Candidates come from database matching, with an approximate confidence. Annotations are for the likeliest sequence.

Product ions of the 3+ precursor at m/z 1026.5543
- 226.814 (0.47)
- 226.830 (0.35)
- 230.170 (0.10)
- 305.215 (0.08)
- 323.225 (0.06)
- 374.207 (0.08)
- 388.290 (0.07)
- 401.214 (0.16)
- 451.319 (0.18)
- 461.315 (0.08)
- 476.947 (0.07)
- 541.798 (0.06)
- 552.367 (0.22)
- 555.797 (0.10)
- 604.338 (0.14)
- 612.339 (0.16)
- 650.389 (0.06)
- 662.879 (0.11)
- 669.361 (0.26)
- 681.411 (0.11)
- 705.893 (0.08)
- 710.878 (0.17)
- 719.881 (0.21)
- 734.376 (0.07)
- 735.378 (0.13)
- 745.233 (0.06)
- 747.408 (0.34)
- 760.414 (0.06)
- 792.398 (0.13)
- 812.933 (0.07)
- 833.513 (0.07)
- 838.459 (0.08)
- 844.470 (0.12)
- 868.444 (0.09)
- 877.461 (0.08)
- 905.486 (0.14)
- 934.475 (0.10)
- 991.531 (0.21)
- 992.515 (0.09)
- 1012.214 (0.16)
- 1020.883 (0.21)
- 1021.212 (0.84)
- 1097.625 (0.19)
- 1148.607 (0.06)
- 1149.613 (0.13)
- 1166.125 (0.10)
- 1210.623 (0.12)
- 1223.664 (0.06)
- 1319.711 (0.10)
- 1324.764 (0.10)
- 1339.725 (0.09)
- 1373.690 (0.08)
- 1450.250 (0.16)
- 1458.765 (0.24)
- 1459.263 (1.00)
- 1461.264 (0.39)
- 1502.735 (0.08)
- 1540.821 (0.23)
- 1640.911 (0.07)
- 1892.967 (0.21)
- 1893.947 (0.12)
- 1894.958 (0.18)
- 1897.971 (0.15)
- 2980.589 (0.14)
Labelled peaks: whole tag at 305.215, b4²⁺ at 374.207, y3 at 401.214, b1 at 461.315, b7²⁺ at 555.797, b8²⁺ at 612.339, y8²⁺ at 662.879, b9²⁺ at 669.361, b10-H2O²⁺ at 710.878, b10²⁺ at 719.881, b4 at 747.408, b11-H2O²⁺ at 760.414, b12²⁺ at 812.933, y4 at 833.513, b13-H2O²⁺ at 868.444, b13²⁺ at 877.461, b14²⁺ at 934.475, prec-NH3³⁺ at 1020.883, y6 at 1097.625, y17²⁺ at 1166.125, b8 at 1223.664, b9-H2O at 1319.711, y8 at 1324.764, y10 at 1540.821
Rank 1: (tmtpro)-RGNDYSILNTVSENLTYK(tmtpro)PER, probability 0.99
Modified residues: a TMTpro tag on the N-terminus and a TMTpro tag on K18 | Calculated mass: 3076.6439 Da | Mass error: -0.9 ppm | Matched intensity: 31%
Another precursor seems to contribute: (tmtpro)-GGNAMGLSAFYETK(tmtpro) (2+, m/z 1027.55): y1 at 451.319, y2 at 552.367, b4 at 604.338, y3 at 681.411, b5 at 735.378, b6 at 792.398, y4 at 844.470, b7 at 905.486, b8 at 992.515, y7 at 1149.613, b10 at 1210.623, b11 at 1373.690

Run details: The proteins were cleaved with trypsin. The peptides were measured on Orbitrap Fusion Lumos.